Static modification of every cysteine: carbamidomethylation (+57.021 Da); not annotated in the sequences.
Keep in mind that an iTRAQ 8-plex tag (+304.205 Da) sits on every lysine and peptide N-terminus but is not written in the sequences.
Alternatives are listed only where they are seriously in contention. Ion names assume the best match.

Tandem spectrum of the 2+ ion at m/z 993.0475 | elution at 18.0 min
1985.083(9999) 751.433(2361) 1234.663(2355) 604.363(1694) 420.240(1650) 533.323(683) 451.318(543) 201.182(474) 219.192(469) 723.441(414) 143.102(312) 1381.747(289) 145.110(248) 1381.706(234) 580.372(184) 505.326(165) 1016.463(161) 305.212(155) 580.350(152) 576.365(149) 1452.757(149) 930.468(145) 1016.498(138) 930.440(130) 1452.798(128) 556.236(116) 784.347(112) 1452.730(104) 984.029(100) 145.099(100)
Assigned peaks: 451.318 = y1 +K, 580.350 = y2 +E, 1234.663 = y9, 1381.747 = y10 +F, 1452.757 = y11 +A, 420.240 = b1 +D, 533.323 = b2 +L, 604.363 = b3 +A, 751.433 = b4 +F, 505.326 = a2, 576.365 = a3, 984.029 = p-H2O++, 1985.083 = p, 556.236 = internal PGSGEQ, 305.212 = cleaved tag
Candidate sequences:
1. DLAFPGSGEQVEK, 0.99
Elemental formula: C74[13C]14H141N21[15N]2O28
Monoisotopic mass: 1984.0727 Da
Mass error: +3.9 ppm
Explained intensity: 86%
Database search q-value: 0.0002
Measured neutral mass: 1984.080 Da
Order not shown by the fragments: P5-V11

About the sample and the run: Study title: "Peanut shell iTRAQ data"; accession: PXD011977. The analysed material came from Arachis hypogaea. Conditions of this sample: run type: fraction series; material: shell; extract: high-pH reversed-phase peptide fraction; itraq channels: mixed treatment conditions. enzyme=trypsin. The instrument in this experiment was TripleTOF 5600.